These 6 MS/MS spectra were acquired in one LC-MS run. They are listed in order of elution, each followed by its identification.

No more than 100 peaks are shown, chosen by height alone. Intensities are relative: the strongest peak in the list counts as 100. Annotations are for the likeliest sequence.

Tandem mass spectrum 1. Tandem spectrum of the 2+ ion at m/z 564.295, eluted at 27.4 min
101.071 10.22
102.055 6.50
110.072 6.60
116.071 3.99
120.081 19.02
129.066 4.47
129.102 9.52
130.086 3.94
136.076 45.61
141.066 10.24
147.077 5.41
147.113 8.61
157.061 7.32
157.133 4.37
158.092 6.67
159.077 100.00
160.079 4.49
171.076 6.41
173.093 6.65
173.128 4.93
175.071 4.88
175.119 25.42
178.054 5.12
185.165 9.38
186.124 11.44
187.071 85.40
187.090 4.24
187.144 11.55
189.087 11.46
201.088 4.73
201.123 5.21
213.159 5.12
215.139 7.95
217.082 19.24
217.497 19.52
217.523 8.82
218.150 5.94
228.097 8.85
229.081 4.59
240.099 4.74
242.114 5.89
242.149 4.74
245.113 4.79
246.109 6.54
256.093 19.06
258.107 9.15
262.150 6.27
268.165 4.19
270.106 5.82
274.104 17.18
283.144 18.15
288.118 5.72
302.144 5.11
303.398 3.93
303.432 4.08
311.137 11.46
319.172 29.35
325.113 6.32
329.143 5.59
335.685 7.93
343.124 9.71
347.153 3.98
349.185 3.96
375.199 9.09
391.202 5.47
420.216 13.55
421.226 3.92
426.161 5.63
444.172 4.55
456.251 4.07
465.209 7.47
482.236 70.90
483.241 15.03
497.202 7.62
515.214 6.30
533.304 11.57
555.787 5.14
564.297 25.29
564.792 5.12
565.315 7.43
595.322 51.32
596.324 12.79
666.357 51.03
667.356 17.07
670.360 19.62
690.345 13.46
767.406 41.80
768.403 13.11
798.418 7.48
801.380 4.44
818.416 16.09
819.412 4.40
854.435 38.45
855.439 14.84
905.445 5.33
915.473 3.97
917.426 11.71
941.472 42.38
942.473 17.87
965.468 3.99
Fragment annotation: y1 = 175.119; y2 = 262.150; y3 = 349.185; y4 = 420.216; y5 = 533.304; y6 = 670.360; y6²⁺ = 335.685; y7 = 798.418; y8²⁺ = 456.251; b2 = 217.082; y1-NH3 = 158.092; y7-NH3²⁺ = 391.202; b6-H2O = 690.345; a2 = 189.087; precursor-NH3²⁺ = 555.787; Q immonium = 101.071; E immonium = 102.055; H immonium = 110.072
Peptide call: SELQHLASSR - 90%
PTMs: none
Elemental formula: C46H78N16O17
Bond coverage: 8 of 9
Taxon: Mus musculus
Neutral mass: 1126.575 Da
Another precursor seems to contribute: DASSTAIYGSR (2+, m/z 564.27): b2 = 187.071; b3 = 274.104; y3 = 319.172; y4 = 482.236; y5 = 595.322; y6 = 666.357; y7 = 767.406; y8 = 854.435

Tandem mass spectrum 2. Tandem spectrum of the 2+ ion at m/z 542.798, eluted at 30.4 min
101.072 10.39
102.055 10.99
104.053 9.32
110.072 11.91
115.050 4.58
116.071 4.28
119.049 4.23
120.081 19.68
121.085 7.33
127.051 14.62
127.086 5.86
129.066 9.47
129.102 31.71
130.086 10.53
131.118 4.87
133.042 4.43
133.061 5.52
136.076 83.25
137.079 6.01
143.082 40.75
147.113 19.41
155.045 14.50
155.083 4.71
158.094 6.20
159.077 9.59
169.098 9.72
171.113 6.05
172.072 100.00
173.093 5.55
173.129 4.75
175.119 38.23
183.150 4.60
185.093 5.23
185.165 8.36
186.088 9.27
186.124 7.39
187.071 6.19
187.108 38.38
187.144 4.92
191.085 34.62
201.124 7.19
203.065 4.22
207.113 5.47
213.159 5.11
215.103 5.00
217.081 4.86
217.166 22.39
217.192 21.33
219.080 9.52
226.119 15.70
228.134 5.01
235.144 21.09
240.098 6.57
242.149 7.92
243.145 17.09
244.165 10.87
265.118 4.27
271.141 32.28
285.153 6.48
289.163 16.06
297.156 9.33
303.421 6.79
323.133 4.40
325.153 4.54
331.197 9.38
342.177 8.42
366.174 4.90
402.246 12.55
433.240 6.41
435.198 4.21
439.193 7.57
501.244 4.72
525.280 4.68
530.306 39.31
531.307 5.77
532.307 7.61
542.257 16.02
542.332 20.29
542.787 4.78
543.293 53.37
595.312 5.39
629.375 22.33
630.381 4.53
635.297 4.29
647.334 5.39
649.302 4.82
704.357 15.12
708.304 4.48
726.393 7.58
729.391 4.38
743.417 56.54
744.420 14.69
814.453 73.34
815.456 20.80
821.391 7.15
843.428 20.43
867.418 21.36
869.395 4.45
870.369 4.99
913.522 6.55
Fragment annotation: y1 = 175.119; y2 = 289.163; y3 = 402.246; y4 = 530.306; y5 = 629.375; y6 = 743.417; y7 = 814.453; y8 = 913.522; b2 = 172.072; b3 = 271.141; b4 = 342.177; y1-NH3 = 158.094; y6-NH3 = 726.393; b2-NH3 = 155.045; b4-NH3 = 325.153; b5-NH3 = 439.193; a3 = 243.145; int. NVA = 285.153; Q immonium = 101.072; y4 iso1 = 531.307; y5 iso1 = 630.381; y6 iso1 = 744.420; y7 iso1 = 815.456
Peptide call: GNVANVQINR - 99%
PTMs: none
Elemental formula: C44H77N17O15
Bond coverage: 8 of 9
Taxon: Mus musculus
Neutral mass: 1083.581 Da

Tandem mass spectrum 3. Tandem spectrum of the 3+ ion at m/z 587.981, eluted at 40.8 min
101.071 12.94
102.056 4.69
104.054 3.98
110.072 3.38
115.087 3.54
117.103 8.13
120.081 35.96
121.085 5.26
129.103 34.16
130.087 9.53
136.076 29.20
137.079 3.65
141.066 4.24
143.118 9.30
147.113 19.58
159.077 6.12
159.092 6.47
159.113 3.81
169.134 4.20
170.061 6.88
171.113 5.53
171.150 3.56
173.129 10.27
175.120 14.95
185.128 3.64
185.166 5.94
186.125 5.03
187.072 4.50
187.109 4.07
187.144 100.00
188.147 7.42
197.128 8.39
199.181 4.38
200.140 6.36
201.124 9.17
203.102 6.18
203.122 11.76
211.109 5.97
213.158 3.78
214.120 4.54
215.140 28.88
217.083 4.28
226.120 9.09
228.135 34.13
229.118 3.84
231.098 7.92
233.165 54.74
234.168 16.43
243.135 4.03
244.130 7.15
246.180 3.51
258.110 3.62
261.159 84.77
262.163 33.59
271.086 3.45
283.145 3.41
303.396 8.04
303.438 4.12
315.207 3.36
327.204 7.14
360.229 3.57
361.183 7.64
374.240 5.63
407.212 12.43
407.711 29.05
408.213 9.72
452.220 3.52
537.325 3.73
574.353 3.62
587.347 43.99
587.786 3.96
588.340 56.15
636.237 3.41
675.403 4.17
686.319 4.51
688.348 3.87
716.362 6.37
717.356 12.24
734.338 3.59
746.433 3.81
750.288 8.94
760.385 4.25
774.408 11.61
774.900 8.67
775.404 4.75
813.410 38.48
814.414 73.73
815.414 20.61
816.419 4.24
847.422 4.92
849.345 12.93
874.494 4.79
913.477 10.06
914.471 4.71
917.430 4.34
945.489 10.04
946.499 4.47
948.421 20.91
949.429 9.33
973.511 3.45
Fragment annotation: y1 = 147.113; y2 = 261.159; y3 = 374.240; y5 = 574.353; y6 = 675.403; y7 = 746.433; y8 = 874.494; y10²⁺ = 537.325; y14²⁺ = 774.408; b2 = 215.140; y1-H2O = 129.103; y1-NH3 = 130.087; y2-NH3 = 244.130; b2-H2O = 197.128; a2 = 187.144; Q immonium = 101.071; E immonium = 102.056; a2 iso1 = 188.147; y2 iso1 = 262.163
Peptide call: TLTEEDKAQATSLINK - 99%
PTMs: none
Elemental formula: C74H128N20O29
Bond coverage: 9 of 15
Taxon: Mus musculus
Neutral mass: 1760.921 Da

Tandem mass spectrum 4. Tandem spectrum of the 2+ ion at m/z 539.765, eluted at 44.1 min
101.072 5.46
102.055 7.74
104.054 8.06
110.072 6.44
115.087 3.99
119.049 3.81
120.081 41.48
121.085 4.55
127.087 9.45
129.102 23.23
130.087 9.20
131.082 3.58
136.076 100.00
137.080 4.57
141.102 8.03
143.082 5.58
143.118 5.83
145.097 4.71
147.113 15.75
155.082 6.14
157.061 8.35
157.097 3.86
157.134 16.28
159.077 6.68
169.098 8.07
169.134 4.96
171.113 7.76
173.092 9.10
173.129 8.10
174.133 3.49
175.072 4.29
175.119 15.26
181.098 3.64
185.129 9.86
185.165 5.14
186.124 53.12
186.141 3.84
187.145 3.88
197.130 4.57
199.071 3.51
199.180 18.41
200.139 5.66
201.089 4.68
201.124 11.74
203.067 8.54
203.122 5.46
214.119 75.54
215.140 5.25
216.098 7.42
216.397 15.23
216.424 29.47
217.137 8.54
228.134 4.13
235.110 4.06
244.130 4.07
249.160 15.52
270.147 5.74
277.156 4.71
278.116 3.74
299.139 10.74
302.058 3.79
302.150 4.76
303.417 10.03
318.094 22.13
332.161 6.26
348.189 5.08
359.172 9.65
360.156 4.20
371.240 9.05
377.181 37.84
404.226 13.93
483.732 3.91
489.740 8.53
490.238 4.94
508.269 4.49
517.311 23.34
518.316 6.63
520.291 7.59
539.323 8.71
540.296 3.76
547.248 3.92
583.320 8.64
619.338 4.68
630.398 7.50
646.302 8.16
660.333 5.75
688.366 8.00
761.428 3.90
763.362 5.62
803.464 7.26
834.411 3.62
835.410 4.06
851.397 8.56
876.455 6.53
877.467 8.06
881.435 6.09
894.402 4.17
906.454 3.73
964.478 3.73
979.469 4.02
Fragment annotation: y1 = 175.119; y4 = 404.226; y5 = 517.311; y6 = 630.398; y7 = 761.428; y8 = 876.455; b2 = 203.067; b3 = 318.094; a2 = 175.072; M immonium = 104.054; y5 iso1 = 518.316
Peptide call: SDDMLITAGR - 90%
PTMs: none
Elemental formula: C43H75N13O17S
Bond coverage: 6 of 9
Taxon: Mus musculus
Neutral mass: 1077.515 Da

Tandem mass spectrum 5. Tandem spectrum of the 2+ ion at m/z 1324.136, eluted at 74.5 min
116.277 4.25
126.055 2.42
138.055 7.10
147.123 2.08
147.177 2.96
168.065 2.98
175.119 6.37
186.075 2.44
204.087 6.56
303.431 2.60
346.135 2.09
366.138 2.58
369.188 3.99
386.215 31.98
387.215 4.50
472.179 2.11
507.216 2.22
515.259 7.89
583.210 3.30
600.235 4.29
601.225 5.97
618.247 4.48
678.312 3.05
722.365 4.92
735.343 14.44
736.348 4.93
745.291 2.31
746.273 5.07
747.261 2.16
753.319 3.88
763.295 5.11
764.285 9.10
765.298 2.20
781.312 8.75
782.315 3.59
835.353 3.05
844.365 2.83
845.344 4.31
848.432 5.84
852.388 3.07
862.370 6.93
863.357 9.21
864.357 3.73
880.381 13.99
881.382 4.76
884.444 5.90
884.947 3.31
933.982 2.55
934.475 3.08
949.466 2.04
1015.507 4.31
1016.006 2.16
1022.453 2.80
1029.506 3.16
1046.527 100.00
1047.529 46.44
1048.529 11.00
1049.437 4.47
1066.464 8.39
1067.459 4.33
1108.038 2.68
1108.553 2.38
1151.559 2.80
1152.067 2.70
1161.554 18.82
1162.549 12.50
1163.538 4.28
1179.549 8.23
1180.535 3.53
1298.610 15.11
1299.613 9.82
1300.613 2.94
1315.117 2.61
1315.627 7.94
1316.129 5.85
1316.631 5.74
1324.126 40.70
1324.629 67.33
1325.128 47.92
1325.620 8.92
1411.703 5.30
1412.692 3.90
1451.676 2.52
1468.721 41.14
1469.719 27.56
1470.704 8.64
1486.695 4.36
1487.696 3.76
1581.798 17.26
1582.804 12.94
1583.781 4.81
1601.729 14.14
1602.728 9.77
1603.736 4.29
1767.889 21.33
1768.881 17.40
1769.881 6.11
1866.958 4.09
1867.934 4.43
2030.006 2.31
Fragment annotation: y1 = 175.119; y3 = 386.215; y4 = 515.259; y5 = 678.312; y6 = 735.343; y7 = 848.432; y8 = 949.466; y9 = 1046.527; y10 = 1161.554; y11 = 1298.610; y12 = 1411.703; y13 = 1468.721; y14 = 1581.798; y15 = 1767.889; y15²⁺ = 884.444; y16 = 1866.958; y16²⁺ = 933.982; y17 = 2030.006; y17²⁺ = 1015.507; y19²⁺ = 1108.038; y20²⁺ = 1151.559; b4 = 346.135; b7 = 618.247; b8 = 781.312; b9 = 880.381; b10 = 1066.464; b11 = 1179.549; b14 = 1486.695; b15 = 1601.729; y3-NH3 = 369.188; y9-NH3 = 1029.506; y13-NH3 = 1451.676; b6-H2O = 472.179; b7-H2O = 600.235; b7-NH3 = 601.225; b8-H2O = 763.295; b8-NH3 = 764.285; b9-H2O = 862.370; b9-NH3 = 863.357; b10-NH3 = 1049.437; a8 = 753.319; a9 = 852.388; precursor-H2O²⁺ = 1315.117; precursor-NH3²⁺ = 1315.627; precursor²⁺ = 1324.126; y3 iso1 = 387.215; y6 iso1 = 736.348; b8 iso1 = 782.315; b9-NH3 iso1 = 864.357; b9 iso1 = 881.382; y15²⁺ iso1 = 884.947; y17²⁺ iso1 = 1016.006; y9 iso1 = 1047.529; y9 iso2 = 1048.529; b10 iso1 = 1067.459; y20²⁺ iso1 = 1152.067; y10 iso1 = 1162.549; y11 iso1 = 1299.613; y11 iso2 = 1300.613; precursor-NH3²⁺ iso1 = 1316.129; precursor-NH3²⁺ iso2 = 1316.631; precursor²⁺ iso1 = 1324.629; precursor²⁺ iso2 = 1325.128; precursor²⁺ iso3 = 1325.620; y13 iso1 = 1469.719; b14 iso1 = 1487.696; y14 iso1 = 1582.804; b15 iso1 = 1602.728; b15 iso2 = 1603.736; y15 iso1 = 1768.881; y15 iso2 = 1769.881
Peptide call: SSGNSGQYVWIGLHDPTLGYEPNR - 99%
PTMs: none
Elemental formula: C117H171N33O38
Bond coverage: 18 of 23
Taxon: Mus musculus
Neutral mass: 2646.257 Da

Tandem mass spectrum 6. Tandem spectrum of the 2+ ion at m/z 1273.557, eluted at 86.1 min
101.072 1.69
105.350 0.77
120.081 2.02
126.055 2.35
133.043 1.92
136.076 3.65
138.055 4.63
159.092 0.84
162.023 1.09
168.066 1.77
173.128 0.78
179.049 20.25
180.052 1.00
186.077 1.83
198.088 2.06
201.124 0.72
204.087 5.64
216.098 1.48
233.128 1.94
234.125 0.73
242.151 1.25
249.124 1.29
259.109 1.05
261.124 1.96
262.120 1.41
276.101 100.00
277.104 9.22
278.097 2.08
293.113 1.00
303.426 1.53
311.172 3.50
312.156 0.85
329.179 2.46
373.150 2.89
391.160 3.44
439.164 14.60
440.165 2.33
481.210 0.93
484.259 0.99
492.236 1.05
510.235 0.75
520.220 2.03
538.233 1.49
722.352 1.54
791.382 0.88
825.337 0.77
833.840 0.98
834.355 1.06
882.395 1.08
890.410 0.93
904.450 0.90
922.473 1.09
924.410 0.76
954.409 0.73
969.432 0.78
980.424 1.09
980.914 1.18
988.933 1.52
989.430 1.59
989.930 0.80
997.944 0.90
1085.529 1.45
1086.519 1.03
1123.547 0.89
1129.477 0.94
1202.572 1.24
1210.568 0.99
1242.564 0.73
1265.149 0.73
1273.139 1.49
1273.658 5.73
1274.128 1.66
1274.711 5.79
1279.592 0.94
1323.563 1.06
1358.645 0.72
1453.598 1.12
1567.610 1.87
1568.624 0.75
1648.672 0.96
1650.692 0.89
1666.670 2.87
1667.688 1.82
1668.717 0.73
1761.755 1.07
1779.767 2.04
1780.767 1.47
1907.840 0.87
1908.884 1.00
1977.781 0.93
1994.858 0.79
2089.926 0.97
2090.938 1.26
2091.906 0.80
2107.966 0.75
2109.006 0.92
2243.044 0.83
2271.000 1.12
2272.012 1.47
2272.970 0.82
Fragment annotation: y1 = 179.049; y2 = 276.101; y3 = 439.164; b3 = 391.160; b4 = 538.233; b13 = 1567.610; b14 = 1666.670; b14²⁺ = 833.840; b15 = 1779.767; b16 = 1907.840; b16²⁺ = 954.409; b17 = 1994.858; b19 = 2271.000; b2-H2O = 259.109; b3-H2O = 373.150; b4-H2O = 520.220; b14-H2O = 1648.672; b14-NH3²⁺ = 825.337; b15-H2O = 1761.755; b17-H2O²⁺ = 988.933; b18-H2O = 2089.926; a2 = 249.124; a4 = 510.235; int. TV-CO = 173.128; int. NT-H2O = 198.088; int. TV = 201.124; int. NT = 216.098; int. YP-CO = 233.128; int. FN-CO = 234.125; int. LQ = 242.151; int. YP = 261.124; int. FN = 262.120; int. LQS-H2O = 311.172; int. LQS = 329.179; Q immonium = 101.072; F immonium = 120.081; C(cam) immonium = 133.043; Y immonium = 136.076; y1 iso1 = 180.052; y2 iso1 = 277.104; y3 iso1 = 440.165; b17-H2O²⁺ iso1 = 989.430; b17-H2O²⁺ iso2 = 989.930; b13 iso1 = 1568.624; b15 iso1 = 1780.767; b18-H2O iso1 = 2090.938; b19 iso1 = 2272.012
Peptide call: EFNFC[Carbamidomethyl]SSNTVHEDVLQSLYPC[Carbamidomethyl] - 90%
PTMs: carbamidomethylation on C5 and carbamidomethylation on C21
Elemental formula: C110H160N28O38S2
Bond coverage: 10 of 20
Taxon: Mus musculus
Neutral mass: 2545.099 Da

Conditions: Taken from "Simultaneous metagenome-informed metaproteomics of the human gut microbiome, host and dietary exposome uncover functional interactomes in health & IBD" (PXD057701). The study's record names Homo sapiens and Mus musculus. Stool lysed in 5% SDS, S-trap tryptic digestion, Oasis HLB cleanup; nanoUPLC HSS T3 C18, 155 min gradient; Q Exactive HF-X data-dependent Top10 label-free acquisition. The proteins had been digested by trypsin. The experiment used HCD for fragmentation.